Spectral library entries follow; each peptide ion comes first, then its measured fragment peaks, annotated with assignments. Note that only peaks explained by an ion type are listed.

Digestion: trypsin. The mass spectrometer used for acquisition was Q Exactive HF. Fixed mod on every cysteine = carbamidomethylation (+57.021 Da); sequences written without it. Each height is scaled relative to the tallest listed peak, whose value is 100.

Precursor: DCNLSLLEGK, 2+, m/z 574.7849
<peaks>
mz: 84.045, h: 9, ann: imm E-H2O
mz: 84.081, h: 50, ann: imm K-NH3
mz: 86.097, h: 100, ann: imm L/I
mz: 87.056, h: 22, ann: imm N
mz: 88.040, h: 24, ann: a(1)+
mz: 102.055, h: 8, ann: imm E
mz: 129.102, h: 32, ann: y(1)-H2O+
mz: 130.086, h: 13, ann: y(1)-NH3+
mz: 133.043, h: 6, ann: imm C(cam)
mz: 147.113, h: 21, ann: y(1)+
mz: 173.128, h: 6, ann: int(LS-CO)
mz: 183.113, h: 3, ann: int(LS-H2O)
mz: 186.124, h: 10, ann: y(2)-H2O+
mz: 187.108, h: 3, ann: y(2)-NH3+
mz: 199.181, h: 14, ann: int(LL-CO)
mz: 200.139, h: 3, ann: int(NL-CO)
mz: 201.123, h: 14, ann: int(LS)
mz: 204.134, h: 38, ann: y(2)+
mz: 215.139, h: 4, ann: int(LE-CO)
mz: 227.175, h: 7, ann: int(LL)
mz: 228.134, h: 10, ann: int(NL)
mz: 243.134, h: 4, ann: int(LE)
mz: 248.069, h: 10, ann: a(2)+
mz: 276.065, h: 36, ann: b(2)+
mz: 296.197, h: 8, ann: int(LSL-H2O)
mz: 300.155, h: 2, ann: int(LEG)
mz: 314.208, h: 7, ann: int(LSL)
mz: 315.165, h: 25, ann: y(3)-H2O+
mz: 333.176, h: 25, ann: y(3)+
mz: 390.105, h: 10, ann: b(3)+
mz: 428.253, h: 5, ann: y(4)-H2O+
mz: 446.260, h: 20, ann: y(4)+
mz: 559.346, h: 10, ann: y(5)+
mz: 646.376, h: 25, ann: y(6)+
mz: 759.456, h: 10, ann: y(7)+
mz: 873.492, h: 8, ann: y(8)+
</peaks>
Est. probability: 99%

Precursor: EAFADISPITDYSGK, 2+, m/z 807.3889
<peaks>
mz: 120.081, h: 100, ann: imm F
mz: 129.102, h: 17, ann: y(1)-H2O+
mz: 130.086, h: 8, ann: y(1)-NH3+
mz: 136.075, h: 24, ann: imm Y
mz: 147.113, h: 15, ann: y(1)+
mz: 173.092, h: 24, ann: a(2)+
mz: 183.076, h: 12, ann: b(2)-H2O+
mz: 183.149, h: 9, ann: int(PI-CO)
mz: 187.144, h: 6, ann: int(IT-CO)
mz: 191.118, h: 10, ann: int(AF-CO)
mz: 197.128, h: 10, ann: int(IT-H2O)
mz: 201.087, h: 43, ann: b(2)+
mz: 201.121, h: 11, ann: int(IS)
mz: 204.134, h: 10, ann: y(2)+
mz: 211.143, h: 6, ann: int(PI)
mz: 215.138, h: 6, ann: int(IT)
mz: 219.113, h: 18, ann: int(AF)
mz: 229.116, h: 5, ann: int(DI)
mz: 291.166, h: 18, ann: y(3)+
mz: 312.191, h: 6, ann: int(PIT)
mz: 330.143, h: 26, ann: b(3)-H2O+
mz: 334.139, h: 44, ann: int(FAD)
mz: 348.154, h: 18, ann: b(3)+
mz: 383.190, h: 5, ann: y(7)-H2O++
mz: 401.181, h: 12, ann: b(4)-H2O+
mz: 405.177, h: 6, ann: int(AFAD)
mz: 427.220, h: 14, ann: int(PITD)
mz: 454.228, h: 23, ann: y(4)+
mz: 516.207, h: 11, ann: b(5)-H2O+
mz: 534.213, h: 7, ann: b(5)+
mz: 569.255, h: 14, ann: y(5)+
mz: 590.279, h: 6, ann: int(PITDY)
mz: 670.302, h: 32, ann: y(6)+
mz: 677.309, h: 8, ann: int(PITDYS)
mz: 880.438, h: 51, ann: y(8)+
mz: 949.459, h: 6, ann: y(9)-H2O+
mz: 967.470, h: 54, ann: y(9)+
mz: 1080.553, h: 15, ann: y(10)+
mz: 1195.580, h: 17, ann: y(11)+
mz: 1266.621, h: 9, ann: y(12)+
</peaks>
Est. probability: 99%

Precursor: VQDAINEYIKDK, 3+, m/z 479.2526
<peaks>
mz: 101.071, h: 21, ann: imm Q
mz: 102.055, h: 15, ann: imm E
mz: 129.102, h: 100, ann: y(1)-H2O+
mz: 130.086, h: 26, ann: y(1)-NH3+
mz: 136.075, h: 66, ann: imm Y
mz: 147.112, h: 38, ann: y(1)+
mz: 200.139, h: 14, ann: a(2)+
mz: 211.108, h: 23, ann: b(2)-NH3+
mz: 228.135, h: 31, ann: b(2)+
mz: 244.129, h: 12, ann: y(2)-H2O+
mz: 262.140, h: 34, ann: y(2)+
mz: 300.156, h: 8, ann: int(DAI)
mz: 315.129, h: 13, ann: int(QDA)
mz: 343.159, h: 13, ann: b(3)+
mz: 372.224, h: 7, ann: y(3)-H2O+
mz: 390.234, h: 41, ann: y(3)+
mz: 407.156, h: 24, ann: int(NEY)
mz: 503.318, h: 23, ann: y(4)+
mz: 666.378, h: 28, ann: y(5)+
mz: 777.415, h: 7, ann: y(6)-H2O+
mz: 795.419, h: 7, ann: y(6)+
mz: 892.444, h: 16, ann: y(7)-NH3+
mz: 909.468, h: 43, ann: y(7)+
</peaks>
Est. probability: 99%